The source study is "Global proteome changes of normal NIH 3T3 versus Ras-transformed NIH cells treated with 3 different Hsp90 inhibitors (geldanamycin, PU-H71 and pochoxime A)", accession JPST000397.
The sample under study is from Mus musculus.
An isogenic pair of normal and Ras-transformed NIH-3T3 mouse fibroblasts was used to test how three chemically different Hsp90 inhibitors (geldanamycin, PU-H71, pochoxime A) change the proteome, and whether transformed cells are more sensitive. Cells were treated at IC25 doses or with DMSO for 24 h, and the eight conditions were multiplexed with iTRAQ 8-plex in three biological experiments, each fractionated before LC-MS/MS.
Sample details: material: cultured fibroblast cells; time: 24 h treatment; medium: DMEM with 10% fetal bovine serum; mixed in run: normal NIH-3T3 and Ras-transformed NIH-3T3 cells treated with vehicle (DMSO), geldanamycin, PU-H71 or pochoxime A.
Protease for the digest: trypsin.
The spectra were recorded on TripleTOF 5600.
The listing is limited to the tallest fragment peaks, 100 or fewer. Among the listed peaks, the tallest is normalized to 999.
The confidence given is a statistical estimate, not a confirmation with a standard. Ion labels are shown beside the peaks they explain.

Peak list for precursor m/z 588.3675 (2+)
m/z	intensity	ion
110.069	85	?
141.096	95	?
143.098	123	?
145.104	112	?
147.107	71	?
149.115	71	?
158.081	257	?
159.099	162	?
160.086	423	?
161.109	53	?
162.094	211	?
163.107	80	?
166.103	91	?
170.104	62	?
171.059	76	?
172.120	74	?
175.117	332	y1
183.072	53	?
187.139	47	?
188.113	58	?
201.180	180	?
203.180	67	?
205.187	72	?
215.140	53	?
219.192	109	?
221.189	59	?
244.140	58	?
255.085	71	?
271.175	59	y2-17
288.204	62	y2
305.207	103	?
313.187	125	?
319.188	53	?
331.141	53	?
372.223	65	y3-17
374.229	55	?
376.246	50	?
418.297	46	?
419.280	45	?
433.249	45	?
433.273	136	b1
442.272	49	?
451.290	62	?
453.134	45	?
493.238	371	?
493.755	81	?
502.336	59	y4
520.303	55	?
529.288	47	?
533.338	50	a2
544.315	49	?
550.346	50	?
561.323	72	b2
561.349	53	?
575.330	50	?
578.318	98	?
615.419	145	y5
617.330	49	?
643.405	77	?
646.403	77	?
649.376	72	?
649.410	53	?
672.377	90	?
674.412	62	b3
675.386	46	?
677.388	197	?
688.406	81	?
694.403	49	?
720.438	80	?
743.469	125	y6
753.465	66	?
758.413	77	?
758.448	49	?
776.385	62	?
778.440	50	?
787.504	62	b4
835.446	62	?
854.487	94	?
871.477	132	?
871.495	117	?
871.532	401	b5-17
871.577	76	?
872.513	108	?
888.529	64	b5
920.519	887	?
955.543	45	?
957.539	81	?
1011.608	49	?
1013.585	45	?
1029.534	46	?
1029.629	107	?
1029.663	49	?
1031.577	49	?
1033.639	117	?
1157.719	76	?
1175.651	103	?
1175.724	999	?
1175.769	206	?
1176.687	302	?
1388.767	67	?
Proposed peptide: (itraq8)-QQLLTLR
ID confidence: 0.85
Alternatives: (itraq8)-QQLITIR, probability 0.10
Mass alone cannot separate the I and L versions.
Mods: an iTRAQ 8-plex tag on the N-terminus; Precursor mass error: -11.6 ppm; Explained intensity: 15%